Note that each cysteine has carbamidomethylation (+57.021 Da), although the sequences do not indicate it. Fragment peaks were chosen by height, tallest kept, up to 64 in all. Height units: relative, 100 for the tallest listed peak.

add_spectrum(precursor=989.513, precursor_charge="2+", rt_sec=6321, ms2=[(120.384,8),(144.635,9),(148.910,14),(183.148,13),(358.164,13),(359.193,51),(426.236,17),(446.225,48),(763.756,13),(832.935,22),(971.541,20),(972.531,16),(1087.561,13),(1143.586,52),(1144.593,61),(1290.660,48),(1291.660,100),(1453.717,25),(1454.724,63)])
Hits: {"VTGGPLYFGDGLELLSPDK": 0.90}
Chemical formula: C91H140N20O29; Theoretical neutral mass: 1977.0095 Da; Matched intensity: 50%; Backbone bonds with an ion: 6 of 18; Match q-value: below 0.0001; Taxon: Pisum sativum; Measured neutral mass: 1977.011 Da
Peaks accounted for: 359.193 = y3 +PDK, 446.225 = y4 +S, 971.541 = y9, 1143.586 = y11 +GD, 1290.660 = y12 +F, 1453.717 = y13 +Y, 1144.593 = y11 isotope

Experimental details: organism=Lathyrus oleraceus. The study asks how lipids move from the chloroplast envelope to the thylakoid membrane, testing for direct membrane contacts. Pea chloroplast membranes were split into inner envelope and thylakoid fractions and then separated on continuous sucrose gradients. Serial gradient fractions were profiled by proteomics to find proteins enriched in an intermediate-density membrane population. The proteins underwent trypsin digestion. Spectrometer: Orbitrap Eclipse.